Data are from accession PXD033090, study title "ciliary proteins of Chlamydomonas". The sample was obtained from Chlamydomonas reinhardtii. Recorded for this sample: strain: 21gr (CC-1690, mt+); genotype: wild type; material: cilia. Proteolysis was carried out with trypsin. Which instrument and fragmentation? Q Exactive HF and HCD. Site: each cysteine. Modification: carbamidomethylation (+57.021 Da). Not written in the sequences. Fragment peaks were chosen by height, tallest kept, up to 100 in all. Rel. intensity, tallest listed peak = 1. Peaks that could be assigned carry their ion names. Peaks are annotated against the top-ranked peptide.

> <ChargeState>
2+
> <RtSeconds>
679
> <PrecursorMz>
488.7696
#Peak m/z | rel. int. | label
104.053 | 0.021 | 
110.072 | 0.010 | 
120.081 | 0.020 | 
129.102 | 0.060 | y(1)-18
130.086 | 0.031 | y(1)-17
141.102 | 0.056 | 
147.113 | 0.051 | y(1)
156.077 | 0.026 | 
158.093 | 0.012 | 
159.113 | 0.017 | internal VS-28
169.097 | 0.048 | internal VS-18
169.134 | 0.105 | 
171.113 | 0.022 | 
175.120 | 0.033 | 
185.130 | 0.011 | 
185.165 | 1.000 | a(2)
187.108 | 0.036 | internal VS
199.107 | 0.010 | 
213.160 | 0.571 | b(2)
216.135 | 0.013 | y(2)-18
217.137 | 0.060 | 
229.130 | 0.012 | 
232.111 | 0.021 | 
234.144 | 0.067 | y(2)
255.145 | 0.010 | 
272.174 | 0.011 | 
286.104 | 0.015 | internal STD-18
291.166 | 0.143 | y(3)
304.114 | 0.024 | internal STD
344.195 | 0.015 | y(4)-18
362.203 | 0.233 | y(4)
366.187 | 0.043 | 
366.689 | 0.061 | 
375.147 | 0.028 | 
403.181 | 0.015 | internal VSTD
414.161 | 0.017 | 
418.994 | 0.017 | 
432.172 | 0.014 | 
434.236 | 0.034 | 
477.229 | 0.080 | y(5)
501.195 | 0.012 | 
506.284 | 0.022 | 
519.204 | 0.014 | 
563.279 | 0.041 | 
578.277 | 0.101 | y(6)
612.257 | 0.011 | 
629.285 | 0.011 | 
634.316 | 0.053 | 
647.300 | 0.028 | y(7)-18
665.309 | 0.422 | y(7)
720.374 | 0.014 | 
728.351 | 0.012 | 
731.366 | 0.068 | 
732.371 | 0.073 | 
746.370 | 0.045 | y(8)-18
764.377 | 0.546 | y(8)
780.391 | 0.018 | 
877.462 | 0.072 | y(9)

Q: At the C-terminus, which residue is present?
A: Lysine (K).

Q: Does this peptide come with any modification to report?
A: No, none.

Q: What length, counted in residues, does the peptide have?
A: A total of 10 residues.

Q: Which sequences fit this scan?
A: VLVSTDAGSK
How sure: 99%

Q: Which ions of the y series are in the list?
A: y1, y2, y3, y4, y5, y6, y7, y8 and y9.

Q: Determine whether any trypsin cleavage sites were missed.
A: No missed cleavages.

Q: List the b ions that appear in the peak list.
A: b2.

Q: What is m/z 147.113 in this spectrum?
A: The signal at m/z 147.113 corresponds to y(1), namely the last residue (K), charge 1+.